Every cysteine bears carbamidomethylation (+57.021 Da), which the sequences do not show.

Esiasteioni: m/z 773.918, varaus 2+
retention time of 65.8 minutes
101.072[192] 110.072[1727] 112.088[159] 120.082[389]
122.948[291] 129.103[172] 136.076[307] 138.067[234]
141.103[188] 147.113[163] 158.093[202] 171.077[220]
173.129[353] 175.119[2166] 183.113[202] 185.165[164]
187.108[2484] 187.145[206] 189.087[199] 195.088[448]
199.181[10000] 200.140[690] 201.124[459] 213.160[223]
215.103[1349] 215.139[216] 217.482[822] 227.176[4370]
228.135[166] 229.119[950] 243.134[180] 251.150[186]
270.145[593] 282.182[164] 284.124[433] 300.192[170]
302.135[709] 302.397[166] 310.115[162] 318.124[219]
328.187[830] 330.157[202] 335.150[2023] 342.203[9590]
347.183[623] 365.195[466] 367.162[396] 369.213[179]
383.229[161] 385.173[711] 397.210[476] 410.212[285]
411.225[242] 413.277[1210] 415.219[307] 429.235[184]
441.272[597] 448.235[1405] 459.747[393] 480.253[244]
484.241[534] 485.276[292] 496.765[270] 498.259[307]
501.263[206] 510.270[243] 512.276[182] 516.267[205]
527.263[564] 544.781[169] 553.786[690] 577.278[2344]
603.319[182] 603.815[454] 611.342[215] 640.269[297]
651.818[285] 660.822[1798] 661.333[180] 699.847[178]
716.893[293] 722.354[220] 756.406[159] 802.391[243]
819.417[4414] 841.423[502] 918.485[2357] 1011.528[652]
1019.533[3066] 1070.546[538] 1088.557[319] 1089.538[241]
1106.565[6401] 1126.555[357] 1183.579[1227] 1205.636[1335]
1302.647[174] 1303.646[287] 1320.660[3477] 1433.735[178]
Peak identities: [(112.088, "immonium R-17"), (158.093, "y1-17"), (171.077, "internal ST-18"), (173.129, "internal TV-28"), (175.119, "y1"), (183.113, "internal TV-18"), (187.108, "internal VS"), (189.087, "internal ST"), (199.181, "a2"), (201.124, "internal TV"), (215.103, "internal DV"), (215.139, "internal EL-28"), (227.176, "b2"), (229.119, "internal ID"), (243.134, "internal EL"), (284.124, "internal DVS-18"), (302.135, "internal DVS"), (318.124, "y2-17"), (328.187, "internal IDV"), (335.150, "y2"), (342.203, "b3"), (413.277, "a4"), (415.219, "internal IDVS"), (441.272, "b4"), (448.235, "y3"), (459.747, "y6^2"), (485.276, "internal K(+114.04)EL"), (501.263, "y7-18^2"), (510.270, "y7^2"), (544.781, "y8-18^2"), (553.786, "y8^2"), (577.278, "y4"), (603.319, "y9^2"), (611.342, "b6-18"), (802.391, "y5-17"), (819.417, "y5"), (918.485, "y6"), (1019.533, "y7"), (1088.557, "y8-18"), (1089.538, "y8-17"), (1106.565, "y8"), (1205.636, "y9"), (1302.647, "y10-18"), (1303.646, "y10-17"), (1320.660, "y10"), (1433.735, "y11")]
Best match: IIDVSTVK(+114.04)ELCR (99%)
Modified residues: a diglycine remnant of ubiquitin on K8; Molecular formula: C65H115N19O22S; Share of listed intensity explained: 76%; Bond coverage: 11 of 11; Protein match: Oligoribonuclease, mitochondrial (REXO2, Q9Y3B8)

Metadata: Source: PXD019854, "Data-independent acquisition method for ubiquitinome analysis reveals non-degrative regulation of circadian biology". The analysed material came from Homo sapiens. Protein cleavage by trypsin. Fragment spectra were generated by HCD and measured on Q Exactive.